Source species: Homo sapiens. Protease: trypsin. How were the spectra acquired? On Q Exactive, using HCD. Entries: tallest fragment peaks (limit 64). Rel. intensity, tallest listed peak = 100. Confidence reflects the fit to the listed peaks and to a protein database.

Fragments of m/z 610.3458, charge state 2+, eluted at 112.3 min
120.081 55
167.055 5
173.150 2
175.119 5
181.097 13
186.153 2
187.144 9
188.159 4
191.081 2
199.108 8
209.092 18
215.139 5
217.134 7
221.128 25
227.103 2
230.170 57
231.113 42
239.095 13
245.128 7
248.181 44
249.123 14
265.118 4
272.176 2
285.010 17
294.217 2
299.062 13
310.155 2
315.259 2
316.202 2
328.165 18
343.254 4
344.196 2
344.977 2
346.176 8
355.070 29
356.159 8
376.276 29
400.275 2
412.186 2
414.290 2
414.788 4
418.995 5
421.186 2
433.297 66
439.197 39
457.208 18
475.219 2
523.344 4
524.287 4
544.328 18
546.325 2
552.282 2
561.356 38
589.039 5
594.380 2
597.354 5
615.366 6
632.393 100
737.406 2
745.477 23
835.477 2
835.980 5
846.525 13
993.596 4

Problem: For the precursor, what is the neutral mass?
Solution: 1218.677 Da, where the mass equals 2 times (m/z − 1.00728).

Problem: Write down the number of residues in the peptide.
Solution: Number of residues: 9.

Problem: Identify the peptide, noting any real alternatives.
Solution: EPFTIAQGK[TMT6plex] - 99%

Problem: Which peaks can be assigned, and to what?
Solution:
- 120.081: F immonium
- 187.144: int. TI-CO
- 199.108: a2
- 209.092: b2-H2O
- 215.139: int. TI
- 217.134: int. PF-CO
- 221.128: int. FT-CO
- 227.103: b2
- 230.170: tag ion
- 231.113: int. FT-H2O
- 245.128: int. PF
- 249.123: int. FT
- 346.176: a3
- 356.159: b3-H2O
- 376.276: y1
- 433.297: y2
- 457.208: b4-H2O
- 475.219: b4
- 544.328: y3-NH3
- 561.356: y3
- 615.366: y4-NH3
- 632.393: y4
- 745.477: y5
- 846.525: y6
- 993.596: y7

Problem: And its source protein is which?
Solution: Protein DEK (DEK, P35659), residues 76 to 84.

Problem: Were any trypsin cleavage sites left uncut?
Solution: There are none.

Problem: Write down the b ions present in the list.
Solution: b2 and b4.

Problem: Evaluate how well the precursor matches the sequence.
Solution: The mass error is -3.3 ppm, as the calculated m/z is 610.3478.